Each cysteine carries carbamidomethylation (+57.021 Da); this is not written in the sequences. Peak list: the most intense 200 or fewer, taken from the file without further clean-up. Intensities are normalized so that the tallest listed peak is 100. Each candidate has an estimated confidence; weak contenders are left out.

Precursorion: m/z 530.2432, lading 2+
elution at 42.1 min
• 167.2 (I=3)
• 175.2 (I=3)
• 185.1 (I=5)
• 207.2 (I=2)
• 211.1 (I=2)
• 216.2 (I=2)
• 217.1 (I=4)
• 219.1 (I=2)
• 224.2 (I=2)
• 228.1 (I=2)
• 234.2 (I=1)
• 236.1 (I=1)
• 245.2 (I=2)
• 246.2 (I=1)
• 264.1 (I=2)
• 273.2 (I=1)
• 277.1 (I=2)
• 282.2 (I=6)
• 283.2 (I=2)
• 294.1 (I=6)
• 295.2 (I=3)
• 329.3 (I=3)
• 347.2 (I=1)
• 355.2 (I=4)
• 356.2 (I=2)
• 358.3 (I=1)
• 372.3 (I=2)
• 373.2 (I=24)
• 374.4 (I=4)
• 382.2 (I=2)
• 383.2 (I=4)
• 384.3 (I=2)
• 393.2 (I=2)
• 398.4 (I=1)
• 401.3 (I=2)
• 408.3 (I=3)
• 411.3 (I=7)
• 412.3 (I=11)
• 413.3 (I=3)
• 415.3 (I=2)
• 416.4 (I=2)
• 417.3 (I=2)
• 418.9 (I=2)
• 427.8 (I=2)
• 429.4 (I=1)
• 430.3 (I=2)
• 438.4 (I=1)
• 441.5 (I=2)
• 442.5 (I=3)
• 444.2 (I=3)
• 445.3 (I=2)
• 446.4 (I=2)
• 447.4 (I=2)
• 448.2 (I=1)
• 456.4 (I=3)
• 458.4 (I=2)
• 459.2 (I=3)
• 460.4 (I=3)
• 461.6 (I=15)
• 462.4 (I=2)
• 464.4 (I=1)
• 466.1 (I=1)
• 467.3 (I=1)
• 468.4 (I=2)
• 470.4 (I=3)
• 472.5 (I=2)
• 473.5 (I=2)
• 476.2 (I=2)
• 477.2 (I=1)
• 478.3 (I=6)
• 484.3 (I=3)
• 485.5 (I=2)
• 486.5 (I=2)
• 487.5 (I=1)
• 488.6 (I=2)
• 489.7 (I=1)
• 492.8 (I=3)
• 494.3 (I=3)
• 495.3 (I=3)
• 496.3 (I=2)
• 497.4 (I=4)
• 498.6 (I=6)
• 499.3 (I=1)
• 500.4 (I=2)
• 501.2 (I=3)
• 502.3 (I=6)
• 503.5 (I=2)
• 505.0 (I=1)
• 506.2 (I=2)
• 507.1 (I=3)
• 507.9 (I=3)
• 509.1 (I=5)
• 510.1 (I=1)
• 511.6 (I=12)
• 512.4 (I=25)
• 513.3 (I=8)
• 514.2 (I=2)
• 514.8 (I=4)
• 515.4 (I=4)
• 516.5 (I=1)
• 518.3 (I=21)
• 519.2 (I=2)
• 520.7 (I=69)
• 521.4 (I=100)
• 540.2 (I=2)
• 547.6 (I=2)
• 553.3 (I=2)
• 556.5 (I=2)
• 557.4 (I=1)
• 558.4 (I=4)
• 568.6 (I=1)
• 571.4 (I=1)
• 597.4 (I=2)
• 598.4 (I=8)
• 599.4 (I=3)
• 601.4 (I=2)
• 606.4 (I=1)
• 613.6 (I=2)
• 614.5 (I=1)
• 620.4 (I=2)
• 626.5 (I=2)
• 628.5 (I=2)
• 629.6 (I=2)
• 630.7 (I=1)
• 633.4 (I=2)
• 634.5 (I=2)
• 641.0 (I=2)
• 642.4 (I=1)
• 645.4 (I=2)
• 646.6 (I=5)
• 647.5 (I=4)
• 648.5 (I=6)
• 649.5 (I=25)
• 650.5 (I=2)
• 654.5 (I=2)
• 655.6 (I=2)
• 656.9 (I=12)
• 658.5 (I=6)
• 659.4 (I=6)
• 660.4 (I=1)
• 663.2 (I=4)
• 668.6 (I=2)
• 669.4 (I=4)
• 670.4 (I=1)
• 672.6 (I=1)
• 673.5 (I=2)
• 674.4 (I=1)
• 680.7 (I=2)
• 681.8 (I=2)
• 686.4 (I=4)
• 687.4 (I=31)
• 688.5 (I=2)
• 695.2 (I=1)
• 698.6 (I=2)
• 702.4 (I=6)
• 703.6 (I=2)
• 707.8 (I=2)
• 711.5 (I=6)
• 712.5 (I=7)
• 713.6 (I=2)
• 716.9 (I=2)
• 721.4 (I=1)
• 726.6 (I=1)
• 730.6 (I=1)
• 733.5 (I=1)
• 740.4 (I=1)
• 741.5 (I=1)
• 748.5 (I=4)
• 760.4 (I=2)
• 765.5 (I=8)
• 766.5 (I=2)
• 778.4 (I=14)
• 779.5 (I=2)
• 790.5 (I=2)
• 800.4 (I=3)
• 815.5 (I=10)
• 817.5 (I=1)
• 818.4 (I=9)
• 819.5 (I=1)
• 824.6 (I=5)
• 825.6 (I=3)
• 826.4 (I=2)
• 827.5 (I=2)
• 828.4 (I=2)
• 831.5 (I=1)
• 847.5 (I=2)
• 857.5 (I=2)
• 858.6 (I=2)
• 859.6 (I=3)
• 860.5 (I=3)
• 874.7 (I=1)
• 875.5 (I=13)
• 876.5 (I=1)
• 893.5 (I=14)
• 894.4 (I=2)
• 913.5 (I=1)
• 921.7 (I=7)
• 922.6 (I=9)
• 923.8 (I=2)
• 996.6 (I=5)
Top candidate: R(+10.01)DEFEMGR(+10.01) (confidence 0.99)
Chemical formula: C30[13C]12H66N6[15N]8O15S; Theoretical neutral mass: 1058.4718 Da; Explained intensity: 33%; Bonds covered: 7 of 7; Residues whose order the peaks leave open: none
Ion assignments: [(185.1, "y(1)"), (373.2, "y(3)"), (502.3, "y(4)"), (649.5, "y(5)"), (778.4, "y(6)"), (893.5, "y(7)"), (282.2, "b(2)"), (411.3, "b(3)"), (558.4, "b(4)"), (687.4, "b(5)"), (818.4, "b(6)"), (875.5, "b(7)"), (167.2, "y(1)-H2O"), (484.3, "y(4)-H2O"), (669.4, "b(5)-H2O"), (800.4, "b(6)-H2O"), (383.2, "a(3)"), (521.4, "p-H2O++"), (374.4, "y(3) iso1"), (650.5, "y(5) iso1"), (670.4, "b(5)-H2O iso1"), (688.5, "b(5) iso1"), (779.5, "y(6) iso1"), (819.5, "b(6) iso1"), (876.5, "b(7) iso1"), (894.4, "y(7) iso1")]

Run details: The sample is from Staphylococcus aureus subsp. aureus str. Newman. Digest: trypsin. How were the ions fragmented? By CID. Fragment m/z values are accurate only to about 0.5.